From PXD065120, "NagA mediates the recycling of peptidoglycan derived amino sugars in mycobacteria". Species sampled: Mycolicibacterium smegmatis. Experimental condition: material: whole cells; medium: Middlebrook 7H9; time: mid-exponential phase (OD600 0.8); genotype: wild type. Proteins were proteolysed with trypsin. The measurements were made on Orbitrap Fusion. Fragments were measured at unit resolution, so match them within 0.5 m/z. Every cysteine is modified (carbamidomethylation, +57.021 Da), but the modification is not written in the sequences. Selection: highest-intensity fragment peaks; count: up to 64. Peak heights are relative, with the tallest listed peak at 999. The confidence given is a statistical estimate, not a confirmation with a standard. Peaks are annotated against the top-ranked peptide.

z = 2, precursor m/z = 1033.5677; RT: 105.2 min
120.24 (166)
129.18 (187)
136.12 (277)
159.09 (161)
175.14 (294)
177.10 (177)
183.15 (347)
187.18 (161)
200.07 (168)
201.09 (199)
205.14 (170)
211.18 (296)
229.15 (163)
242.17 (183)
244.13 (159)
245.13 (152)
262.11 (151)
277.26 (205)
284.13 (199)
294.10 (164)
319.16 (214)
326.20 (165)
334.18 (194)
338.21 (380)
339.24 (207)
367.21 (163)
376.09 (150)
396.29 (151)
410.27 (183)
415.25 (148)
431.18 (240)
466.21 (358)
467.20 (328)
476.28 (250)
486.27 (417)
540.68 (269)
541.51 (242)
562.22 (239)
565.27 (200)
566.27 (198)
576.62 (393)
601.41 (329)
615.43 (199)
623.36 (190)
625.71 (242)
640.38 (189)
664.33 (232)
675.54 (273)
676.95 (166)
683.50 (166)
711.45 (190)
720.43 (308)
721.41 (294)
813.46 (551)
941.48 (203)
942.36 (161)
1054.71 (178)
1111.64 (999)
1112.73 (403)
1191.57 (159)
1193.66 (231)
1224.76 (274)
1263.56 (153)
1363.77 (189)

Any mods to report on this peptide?
No, none.

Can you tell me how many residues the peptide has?
It contains 20 residues.

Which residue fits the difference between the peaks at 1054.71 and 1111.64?
The step is 56.93; glycine (G) has residue mass 57.02 and matches it.

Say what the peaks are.
120.24 = immonium F | 175.14 = y_1 | 200.07 = b_3 | 319.16 = a_4 | 476.28 = b_5 | 486.27 = y_4 | 601.41 = y_5 | 711.45 = b_8-H2O | 813.46 = y_7 | 941.48 = y_8 | 1054.71 = y_9 | 1111.64 = y_10 | 1112.73 = y_10 isotope | 1224.76 = y_11

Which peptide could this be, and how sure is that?
AAGFEVGPLIGIQPDDLVVR
Estimated confidence: very strong, 99%

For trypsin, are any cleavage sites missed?
Missed sites: 0.